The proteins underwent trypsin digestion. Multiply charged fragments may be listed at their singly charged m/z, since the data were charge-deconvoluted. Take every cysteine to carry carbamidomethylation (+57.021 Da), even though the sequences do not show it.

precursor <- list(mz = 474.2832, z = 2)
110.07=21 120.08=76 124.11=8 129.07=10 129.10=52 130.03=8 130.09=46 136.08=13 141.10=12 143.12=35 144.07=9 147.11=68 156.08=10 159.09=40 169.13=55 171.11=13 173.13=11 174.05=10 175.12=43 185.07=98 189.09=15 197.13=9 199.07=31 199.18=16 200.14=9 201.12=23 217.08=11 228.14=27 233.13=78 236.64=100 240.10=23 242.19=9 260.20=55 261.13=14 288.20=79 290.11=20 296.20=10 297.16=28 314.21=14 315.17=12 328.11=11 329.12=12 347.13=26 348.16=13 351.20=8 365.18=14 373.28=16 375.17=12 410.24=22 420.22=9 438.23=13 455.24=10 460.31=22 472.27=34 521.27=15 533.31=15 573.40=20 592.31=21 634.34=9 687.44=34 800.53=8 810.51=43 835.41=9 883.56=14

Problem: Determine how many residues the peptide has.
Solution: Number of residues: 8.

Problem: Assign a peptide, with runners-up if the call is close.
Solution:
- M[Oxidation]INLSILK 0.99

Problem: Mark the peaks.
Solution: 147.11 -> y(1), 260.20 -> y(2), 373.28 -> y(3), 460.31 -> y(4), 573.40 -> y(5), 687.44 -> y(6), 800.53 -> y(7), 261.13 -> b(2), 375.17 -> b(3), 129.10 -> y(1)-H2O, 130.09 -> y(1)-NH3, 242.19 -> y(2)-H2O, 197.13 -> b(2)-CH4SO, 233.13 -> a(2), 296.20 -> internal LSI-H2O, 297.16 -> internal NLS-H2O, 314.21 -> internal LSI, 315.17 -> internal NLS

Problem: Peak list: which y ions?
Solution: y1, y2, y3, y4, y5, y6 and y7.

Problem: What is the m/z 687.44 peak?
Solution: The signal at m/z 687.44 is annotated y(6): the last 6 residues (NLSILK), charge 1+.